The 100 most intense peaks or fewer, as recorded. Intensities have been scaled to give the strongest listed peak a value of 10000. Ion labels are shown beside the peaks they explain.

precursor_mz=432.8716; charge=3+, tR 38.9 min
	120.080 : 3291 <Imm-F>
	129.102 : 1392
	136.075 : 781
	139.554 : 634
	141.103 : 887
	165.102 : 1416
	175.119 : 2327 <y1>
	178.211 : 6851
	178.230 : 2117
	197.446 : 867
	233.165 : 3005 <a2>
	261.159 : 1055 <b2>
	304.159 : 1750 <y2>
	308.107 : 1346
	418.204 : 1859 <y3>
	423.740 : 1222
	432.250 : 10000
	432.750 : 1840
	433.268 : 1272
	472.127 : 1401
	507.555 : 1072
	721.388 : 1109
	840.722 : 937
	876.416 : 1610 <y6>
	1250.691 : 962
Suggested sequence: LFC(+57.02)TDK(+114.04)NER
Est. probability: 0.99
Also possible: n/a
Modified residues: carbamidomethylation on C3 and a diglycine remnant of ubiquitin on K6; Share of listed intensity explained: 29%; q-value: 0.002; Protein: Protein argonaute-2 (AGO2, Q9UKV8); Measured neutral mass: 1295.593 Da; Order taken from the database: L1-F2, T4-K6

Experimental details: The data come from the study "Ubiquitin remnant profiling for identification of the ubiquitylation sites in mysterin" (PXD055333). Biological source: Homo sapiens. Digestion was done with trypsin. Which instrument and fragmentation? Orbitrap Fusion Lumos and HCD.